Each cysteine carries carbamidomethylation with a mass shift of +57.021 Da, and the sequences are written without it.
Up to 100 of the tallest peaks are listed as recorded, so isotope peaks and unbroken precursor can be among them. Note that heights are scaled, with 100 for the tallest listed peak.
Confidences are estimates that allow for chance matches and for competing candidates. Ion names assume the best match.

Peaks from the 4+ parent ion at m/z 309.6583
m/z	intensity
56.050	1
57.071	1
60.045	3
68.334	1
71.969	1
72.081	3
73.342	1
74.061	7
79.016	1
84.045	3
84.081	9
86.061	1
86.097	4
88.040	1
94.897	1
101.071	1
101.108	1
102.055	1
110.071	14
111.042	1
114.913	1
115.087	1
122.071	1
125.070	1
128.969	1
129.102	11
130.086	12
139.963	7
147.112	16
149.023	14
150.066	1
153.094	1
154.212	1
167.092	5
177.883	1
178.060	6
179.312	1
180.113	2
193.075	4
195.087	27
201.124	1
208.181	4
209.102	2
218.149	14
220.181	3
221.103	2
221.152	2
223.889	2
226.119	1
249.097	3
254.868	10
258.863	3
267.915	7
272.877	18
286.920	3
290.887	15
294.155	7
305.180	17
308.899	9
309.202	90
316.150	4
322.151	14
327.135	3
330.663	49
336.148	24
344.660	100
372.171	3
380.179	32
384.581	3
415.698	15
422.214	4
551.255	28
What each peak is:
60.045 → S immonium
72.081 → V immonium
74.061 → y1²⁺
84.045 → E-H2O immonium
84.081 → K-NH3 immonium
101.071 → Q immonium
101.108 → K immonium
102.055 → E immonium
110.071 → H immonium
129.102 → y1-H2O
130.086 → y1-NH3
147.112 → y1
153.094 → y3²⁺
167.092 → a2
195.087 → b2
201.124 → y2-NH3
209.102 → int(HA)
218.149 → y2
294.155 → b3
305.180 → y3
336.148 → b6-NH3²⁺
344.660 → b6²⁺
380.179 → b7²⁺
415.698 → b8²⁺
422.214 → b4
551.255 → b5
Candidate: GHVQEHAATSAK [high, 99%]
Modified residues: none
Molecular formula: C51H82N18O18
Theoretical neutral mass: 1234.6054 Da
Matched intensity: 55%
Cleavages seen: 10 of 11
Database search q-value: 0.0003
Protein's organism: Solanum tuberosum
Residues the ladder does not order: G1-H2

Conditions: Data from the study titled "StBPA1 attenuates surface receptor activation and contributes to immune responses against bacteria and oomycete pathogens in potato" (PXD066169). The sample was taken from Solanum tuberosum. Conditions of this sample: material: recombinant protein (GST-StBPA) in vitro kinase reaction; treatment: MBP-StBAK1 kinase domain. Proteins were subjected to digestion with trypsin. The instrument used was Q Exactive.